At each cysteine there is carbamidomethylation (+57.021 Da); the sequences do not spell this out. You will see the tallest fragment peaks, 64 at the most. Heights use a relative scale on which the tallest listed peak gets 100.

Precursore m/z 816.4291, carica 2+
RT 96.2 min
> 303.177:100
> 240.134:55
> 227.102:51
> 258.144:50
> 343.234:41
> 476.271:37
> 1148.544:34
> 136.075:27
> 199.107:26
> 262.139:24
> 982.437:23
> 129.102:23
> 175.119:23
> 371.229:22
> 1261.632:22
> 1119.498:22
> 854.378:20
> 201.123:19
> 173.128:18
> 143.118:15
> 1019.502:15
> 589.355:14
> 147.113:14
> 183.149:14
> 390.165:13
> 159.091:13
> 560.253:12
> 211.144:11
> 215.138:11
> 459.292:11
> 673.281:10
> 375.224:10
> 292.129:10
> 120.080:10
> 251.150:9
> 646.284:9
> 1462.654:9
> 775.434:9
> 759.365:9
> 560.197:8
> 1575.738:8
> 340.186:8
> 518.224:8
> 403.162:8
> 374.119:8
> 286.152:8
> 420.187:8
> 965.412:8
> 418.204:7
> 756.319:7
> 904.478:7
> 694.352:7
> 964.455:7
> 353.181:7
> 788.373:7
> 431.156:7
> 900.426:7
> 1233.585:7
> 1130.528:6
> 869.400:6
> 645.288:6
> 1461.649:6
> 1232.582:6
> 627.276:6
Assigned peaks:
147.11,y1 +K
262.14,y2 +D
375.22,y3 +I
476.27,y4 +T
589.36,y5 +I
775.43,y6 +W
904.48,y7 +E
1019.50,y8 +D
1148.54,y9 +E
1261.63,y10 +I
201.12,b2 +LS
258.14,b3 +G
371.23,b4 +L
129.10,y1-H2O
1130.53,y9-H2O
240.13,b3-H2O
173.13,a2
343.23,a4
374.12,EDE internal
431.16,DEW internal
560.20,EDEW internal
159.09,immonium W
Hits: {"LSGLIEDEWITIDK": "almost certain"}
Mods: none; Chemical formula: C74H118N16O25; Monoisotopic mass: 1630.8454 Da; Error: -1.1 ppm; Explained intensity: 44%; Backbone bonds with an ion: 12 of 13; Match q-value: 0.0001; Taxon: Homo sapiens; Observed mass: 1630.844 Da; Residues whose order the peaks leave open: L1-S2

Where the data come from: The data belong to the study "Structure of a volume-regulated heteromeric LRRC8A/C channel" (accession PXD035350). The study's record names Homo sapiens and Mus musculus. Protease for the digest: trypsin. Measurements were performed with Orbitrap Exploris 480 as the instrument.